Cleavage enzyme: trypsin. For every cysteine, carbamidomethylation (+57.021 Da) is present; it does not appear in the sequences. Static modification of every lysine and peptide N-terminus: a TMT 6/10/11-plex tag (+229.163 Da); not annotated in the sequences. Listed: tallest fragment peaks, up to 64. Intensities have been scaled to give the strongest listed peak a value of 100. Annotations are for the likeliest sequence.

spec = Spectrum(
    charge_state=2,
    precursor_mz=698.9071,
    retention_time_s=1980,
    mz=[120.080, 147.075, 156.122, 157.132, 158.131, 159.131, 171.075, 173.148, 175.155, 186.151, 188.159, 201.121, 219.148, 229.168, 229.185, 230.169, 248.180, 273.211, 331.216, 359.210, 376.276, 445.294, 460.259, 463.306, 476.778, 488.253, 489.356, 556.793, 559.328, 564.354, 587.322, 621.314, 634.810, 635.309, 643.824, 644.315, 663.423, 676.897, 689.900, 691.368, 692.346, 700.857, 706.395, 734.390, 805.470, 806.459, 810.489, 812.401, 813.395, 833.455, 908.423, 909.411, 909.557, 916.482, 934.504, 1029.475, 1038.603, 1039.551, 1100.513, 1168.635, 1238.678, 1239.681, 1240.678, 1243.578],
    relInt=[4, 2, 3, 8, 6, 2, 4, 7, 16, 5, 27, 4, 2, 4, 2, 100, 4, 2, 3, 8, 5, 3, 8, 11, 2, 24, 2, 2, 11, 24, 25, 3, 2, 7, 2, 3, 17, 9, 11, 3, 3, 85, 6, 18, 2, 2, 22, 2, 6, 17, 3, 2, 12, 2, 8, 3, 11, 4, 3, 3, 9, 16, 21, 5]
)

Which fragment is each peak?
* 376.28 = y1 +K
* 463.31 = y2 +S
* 564.35 = y3 +T
* 663.42 = y4 +V
* 810.49 = y5 +F
* 909.56 = y6 +V
* 1038.60 = y7 +E
* 359.21 = b1 +E
* 488.25 = b2 +E
* 587.32 = b3 +V
* 734.39 = b4 +F
* 833.46 = b5 +V
* 934.50 = b6 +T
* 445.29 = y2-H2O
* 331.22 = a1
* 460.26 = a2
* 559.33 = a3
* 706.40 = a4
* 689.90 = prec-H2O^2
* 120.08 = F immonium
* 230.17 = intact tag

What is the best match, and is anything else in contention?
EEVFVTSK (near certain, 99%)

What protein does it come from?
Low CO2-induced aldose reductase (HaLaN_25219, A0A699ZY83, Haematococcus lacustris), residues 134 to 141.